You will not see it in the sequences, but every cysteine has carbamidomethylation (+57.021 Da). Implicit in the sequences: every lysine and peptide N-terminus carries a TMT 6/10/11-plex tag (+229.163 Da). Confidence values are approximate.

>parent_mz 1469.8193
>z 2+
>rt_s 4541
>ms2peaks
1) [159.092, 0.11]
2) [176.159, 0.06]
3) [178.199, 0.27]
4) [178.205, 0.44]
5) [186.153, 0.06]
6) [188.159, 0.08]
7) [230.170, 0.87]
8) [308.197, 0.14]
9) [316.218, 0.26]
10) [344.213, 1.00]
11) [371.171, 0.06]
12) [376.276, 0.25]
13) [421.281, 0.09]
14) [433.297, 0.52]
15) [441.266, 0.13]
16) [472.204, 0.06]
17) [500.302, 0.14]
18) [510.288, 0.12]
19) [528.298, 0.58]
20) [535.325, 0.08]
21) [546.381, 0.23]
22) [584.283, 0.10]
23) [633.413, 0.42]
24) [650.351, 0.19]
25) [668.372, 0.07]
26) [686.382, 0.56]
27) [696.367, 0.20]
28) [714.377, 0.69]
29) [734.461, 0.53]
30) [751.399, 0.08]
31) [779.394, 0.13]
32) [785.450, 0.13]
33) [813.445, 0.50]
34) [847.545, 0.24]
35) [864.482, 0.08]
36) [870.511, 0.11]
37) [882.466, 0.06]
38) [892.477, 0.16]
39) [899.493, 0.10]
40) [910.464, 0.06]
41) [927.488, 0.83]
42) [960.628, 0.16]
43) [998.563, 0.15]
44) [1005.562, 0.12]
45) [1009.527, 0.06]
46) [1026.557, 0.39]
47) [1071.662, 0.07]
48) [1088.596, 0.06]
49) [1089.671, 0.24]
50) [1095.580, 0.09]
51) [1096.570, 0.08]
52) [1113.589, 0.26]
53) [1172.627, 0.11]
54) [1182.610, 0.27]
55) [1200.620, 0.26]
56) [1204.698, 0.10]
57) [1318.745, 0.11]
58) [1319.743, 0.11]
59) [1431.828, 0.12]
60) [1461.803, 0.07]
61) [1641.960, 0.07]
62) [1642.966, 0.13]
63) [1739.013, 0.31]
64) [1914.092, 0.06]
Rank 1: NPSWVNVSSPPLLNDELLTSLGK
Confidence in the match: firm
PTMs: only the fixed ones | Molecular formula: C127[13C]8H218N30[15N]2O40 | Theoretical neutral mass: 2937.6217 Da | Bond coverage: 21 of 22 | Measured neutral mass: 2937.624 Da
Labelled peaks: y1+ at 376.276, y2+ at 433.297, y3+ at 546.381, y4+ at 633.413, y5+ at 734.461, y6+ at 847.545, y7+ at 960.628, y8+ at 1089.671, y9+ at 1204.698, y10+ at 1318.745, y11+ at 1431.828, y13+ at 1641.960, y14+ at 1739.013, b1+ at 344.213, b2+ at 441.266, b3+ at 528.298, b4+ at 714.377, b5+ at 813.445, b6+ at 927.488, b7+ at 1026.557, b8+ at 1113.589, b9+ at 1200.620, y8-H2O+ at 1071.662, b3-H2O+ at 510.288, b4-H2O+ at 696.367, b6-NH3+ at 910.464, b7-NH3+ at 1009.527, b8-H2O+ at 1095.580, b8-NH3+ at 1096.570, b9-H2O+ at 1182.610, a1+ at 316.218, a3+ at 500.302, a4+ at 686.382, a5+ at 785.450, a6+ at 899.493, a7+ at 998.563, a9+ at 1172.627, internal PPL at 308.197, internal PSW at 371.171, internal PPLL at 421.281, internal LNDE at 472.204, internal PPLLN at 535.325, internal PSWVN at 584.283, internal PPLLND at 650.351, imm(W) at 159.092, intact tag at 230.170, y10+ isotope at 1319.743, y13+ isotope at 1642.966

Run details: The specimen is from Mus musculus. Sample details: run type: fraction series; material: liver; genotype: Hlcs floxed; time: 24 h fasted; tmt mix: eGFP-injected control and iCre-injected Hlcs liver knockout; fraction: 11. The enzyme used for digestion was trypsin. The peptide ions were fragmented by HCD; the mass spectrometer was Orbitrap Fusion Lumos.